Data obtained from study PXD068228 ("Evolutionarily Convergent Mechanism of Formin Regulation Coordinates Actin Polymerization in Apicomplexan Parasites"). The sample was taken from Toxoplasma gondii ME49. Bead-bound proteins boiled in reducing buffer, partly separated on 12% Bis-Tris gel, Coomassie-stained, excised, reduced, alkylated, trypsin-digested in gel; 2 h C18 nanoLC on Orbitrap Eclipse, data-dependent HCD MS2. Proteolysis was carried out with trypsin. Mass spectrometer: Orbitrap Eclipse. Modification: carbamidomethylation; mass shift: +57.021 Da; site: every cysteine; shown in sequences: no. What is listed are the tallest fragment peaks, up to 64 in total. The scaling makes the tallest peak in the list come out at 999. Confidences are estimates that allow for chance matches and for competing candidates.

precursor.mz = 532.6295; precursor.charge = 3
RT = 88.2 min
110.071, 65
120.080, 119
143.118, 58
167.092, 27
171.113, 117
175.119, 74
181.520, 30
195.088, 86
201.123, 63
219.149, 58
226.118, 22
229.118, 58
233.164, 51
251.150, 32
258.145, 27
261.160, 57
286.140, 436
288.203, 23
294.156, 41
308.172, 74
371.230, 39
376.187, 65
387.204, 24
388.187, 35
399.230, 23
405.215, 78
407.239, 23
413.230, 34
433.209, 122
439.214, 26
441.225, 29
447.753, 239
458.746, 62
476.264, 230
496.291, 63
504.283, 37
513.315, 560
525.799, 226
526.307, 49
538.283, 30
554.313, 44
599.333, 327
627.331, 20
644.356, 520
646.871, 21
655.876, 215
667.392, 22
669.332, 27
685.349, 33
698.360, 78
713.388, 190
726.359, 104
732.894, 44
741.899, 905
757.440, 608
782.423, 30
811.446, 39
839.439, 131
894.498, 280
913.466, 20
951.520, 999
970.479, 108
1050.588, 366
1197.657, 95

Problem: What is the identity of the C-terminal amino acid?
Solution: That is arginine (R).

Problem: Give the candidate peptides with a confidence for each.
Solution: IGDLFVGHLMPQLR
Match confidence: 99%
Not ruled out: none

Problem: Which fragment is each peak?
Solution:
* 175.119 = y1
* 288.203 = y2
* 513.315 = y4
* 644.356 = y5
* 757.440 = y6
* 894.498 = y7
* 447.753 = y7++
* 951.520 = y8
* 476.264 = y8++
* 1050.588 = y9
* 525.799 = y9++
* 1197.657 = y10
* 599.333 = y10++
* 655.876 = y11++
* 713.388 = y12++
* 741.899 = y13++
* 171.113 = b2
* 286.140 = b3
* 839.439 = b8
* 496.291 = y4-NH3
* 627.331 = y5-NH3
* 732.894 = y13-H2O++
* 143.118 = a2
* 258.145 = a3
* 811.446 = a8
* 167.092 = internal GH-CO
* 195.088 = internal GH
* 201.123 = internal DL-CO
* 226.118 = internal PQ
* 229.118 = internal DL
* 233.164 = internal LF-CO
* 251.150 = internal HL
* 261.160 = internal LF
* 294.156 = internal VGH
* 308.172 = internal GHL
* 376.187 = internal DLF
* 407.239 = internal VGHL
* 433.209 = internal GDLF
* 439.214 = internal GHLM
* 441.225 = internal FVGH
* 110.071 = imm. H
* 120.080 = imm. F

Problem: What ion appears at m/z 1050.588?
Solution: Ion y9 is the peak at m/z 1050.588: the last 9 residues (VGHLMPQLR), charge 1+.

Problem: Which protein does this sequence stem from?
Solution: Serine/threonine-protein kinase ROP17 (rop17, Q2PAY3), residues 192 to 205 (other genes whose proteins hold it: 1).